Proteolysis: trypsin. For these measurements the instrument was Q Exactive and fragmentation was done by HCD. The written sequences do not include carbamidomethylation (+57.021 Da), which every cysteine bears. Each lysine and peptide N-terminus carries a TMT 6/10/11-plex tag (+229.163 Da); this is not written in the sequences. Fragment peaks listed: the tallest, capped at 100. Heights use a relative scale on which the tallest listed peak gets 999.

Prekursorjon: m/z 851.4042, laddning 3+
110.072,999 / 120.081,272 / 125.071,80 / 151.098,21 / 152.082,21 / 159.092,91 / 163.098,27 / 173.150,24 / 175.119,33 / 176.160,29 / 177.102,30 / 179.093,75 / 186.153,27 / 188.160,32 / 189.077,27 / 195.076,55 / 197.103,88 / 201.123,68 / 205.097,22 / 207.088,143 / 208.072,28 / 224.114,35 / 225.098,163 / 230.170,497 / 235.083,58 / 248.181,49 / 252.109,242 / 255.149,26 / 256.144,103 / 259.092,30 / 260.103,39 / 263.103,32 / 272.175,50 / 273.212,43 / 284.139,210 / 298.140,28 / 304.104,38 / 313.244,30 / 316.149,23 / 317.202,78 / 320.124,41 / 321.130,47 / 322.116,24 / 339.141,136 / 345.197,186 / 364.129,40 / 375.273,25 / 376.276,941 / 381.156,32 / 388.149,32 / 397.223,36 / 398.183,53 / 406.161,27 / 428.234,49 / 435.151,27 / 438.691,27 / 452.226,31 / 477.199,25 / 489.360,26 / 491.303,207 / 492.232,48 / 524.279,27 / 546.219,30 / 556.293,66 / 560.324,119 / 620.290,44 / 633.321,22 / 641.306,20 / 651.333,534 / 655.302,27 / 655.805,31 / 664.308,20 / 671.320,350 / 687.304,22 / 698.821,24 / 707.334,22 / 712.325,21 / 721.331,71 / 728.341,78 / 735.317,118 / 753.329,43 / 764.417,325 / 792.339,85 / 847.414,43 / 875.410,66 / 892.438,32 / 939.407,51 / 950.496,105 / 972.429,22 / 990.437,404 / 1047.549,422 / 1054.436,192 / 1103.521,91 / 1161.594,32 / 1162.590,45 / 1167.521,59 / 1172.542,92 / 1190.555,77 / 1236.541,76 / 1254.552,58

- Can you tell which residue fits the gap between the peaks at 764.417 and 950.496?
  Taking the difference yields 186.079, in agreement with tryptophan (W), residue mass 186.079.

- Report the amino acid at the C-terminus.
  Lysine, written K.

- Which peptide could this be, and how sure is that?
  DM[+15.9949]QDGFDISHNPWICDK - 99%

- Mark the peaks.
  y1 376.276, y2 491.303, y3 651.333, y4 764.417, y5 950.496, y6 1047.549, y6^2+ 524.279, y7 1161.594, b1 345.197, b2 492.232, b3 620.290, b4 735.317, b5 792.339, b6 939.407, b7 1054.436, b8 1167.521, b9 1254.552, b11^2+ 753.329, y3-18 633.321, b2-64 428.234, b3-64 556.293, b4-64 671.320, b5-64 728.341, b6-64 875.410, b7-64 990.437, b8-64 1103.521, b9-64 1190.555, b9-18 1236.541, b10-18^2+ 687.304, a1 317.202, int GF-28 177.102, int SH-28 197.103, int IS 201.123, int GF 205.097, int SH-18 207.088, int HN-28 224.114, int SH 225.098, int HN 252.109, int PW-28 256.144, int FD 263.103, int PW 284.139, int DIS-18 298.140, int DIS 316.149, int DGF 320.124, int SHN-18 321.130, int SHN 339.141, int PWI 397.223, int NPW 398.183, int DGFD 435.151, int ISHN 452.226, imm(H) 110.072, imm(F) 120.081, imm(W) 159.092, cleaved tag 230.170, y7 M+1 1162.590

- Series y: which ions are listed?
  y1, y2, y3, y4, y5, y6 and y7.